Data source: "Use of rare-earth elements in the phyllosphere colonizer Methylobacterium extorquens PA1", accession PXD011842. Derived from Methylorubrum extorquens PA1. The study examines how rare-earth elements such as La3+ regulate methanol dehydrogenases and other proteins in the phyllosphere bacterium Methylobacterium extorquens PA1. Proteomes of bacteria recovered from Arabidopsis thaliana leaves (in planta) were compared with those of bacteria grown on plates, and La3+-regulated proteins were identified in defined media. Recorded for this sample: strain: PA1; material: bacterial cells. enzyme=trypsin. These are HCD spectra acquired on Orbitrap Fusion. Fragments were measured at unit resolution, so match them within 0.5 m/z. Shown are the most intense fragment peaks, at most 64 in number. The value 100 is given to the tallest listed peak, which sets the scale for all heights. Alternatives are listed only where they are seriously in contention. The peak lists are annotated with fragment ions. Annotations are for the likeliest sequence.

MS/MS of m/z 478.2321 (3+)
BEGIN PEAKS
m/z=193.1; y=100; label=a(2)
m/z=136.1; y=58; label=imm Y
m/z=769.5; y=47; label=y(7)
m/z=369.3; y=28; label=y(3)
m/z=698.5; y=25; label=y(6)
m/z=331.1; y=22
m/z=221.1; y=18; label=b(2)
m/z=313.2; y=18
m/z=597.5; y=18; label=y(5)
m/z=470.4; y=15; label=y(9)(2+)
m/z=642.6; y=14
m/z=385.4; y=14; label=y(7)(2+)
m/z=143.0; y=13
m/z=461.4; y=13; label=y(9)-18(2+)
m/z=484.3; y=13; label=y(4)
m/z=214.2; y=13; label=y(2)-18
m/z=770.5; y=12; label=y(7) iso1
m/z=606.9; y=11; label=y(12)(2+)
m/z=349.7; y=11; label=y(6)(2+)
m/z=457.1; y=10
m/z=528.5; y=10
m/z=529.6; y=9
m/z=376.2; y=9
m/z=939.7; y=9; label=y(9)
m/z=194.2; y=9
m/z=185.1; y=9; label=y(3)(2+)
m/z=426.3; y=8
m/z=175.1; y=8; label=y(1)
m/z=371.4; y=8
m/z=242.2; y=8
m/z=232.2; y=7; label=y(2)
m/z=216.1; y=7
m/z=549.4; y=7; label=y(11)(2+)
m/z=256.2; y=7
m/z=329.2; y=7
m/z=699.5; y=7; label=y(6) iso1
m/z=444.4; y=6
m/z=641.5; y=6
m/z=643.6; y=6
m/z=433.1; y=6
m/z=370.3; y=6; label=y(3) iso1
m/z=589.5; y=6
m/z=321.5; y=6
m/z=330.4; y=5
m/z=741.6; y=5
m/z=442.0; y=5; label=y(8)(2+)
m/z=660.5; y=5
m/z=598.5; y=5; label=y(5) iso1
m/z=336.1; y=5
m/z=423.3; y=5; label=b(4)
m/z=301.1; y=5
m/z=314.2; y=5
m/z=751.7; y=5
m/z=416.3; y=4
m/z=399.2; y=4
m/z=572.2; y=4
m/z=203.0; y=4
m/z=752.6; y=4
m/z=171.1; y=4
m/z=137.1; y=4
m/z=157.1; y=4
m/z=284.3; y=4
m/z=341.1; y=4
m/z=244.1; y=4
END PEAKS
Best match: GYDSAGIATLDHGR [near certain, 99%]
Molecular formula: C60H93N19O22
Calculated mass: 1431.6743 Da
Precursor mass error: +0.1 ppm
Explained intensity: 63%
Neutral mass: 1431.674 Da
Stretches of unproven order: G1-Y2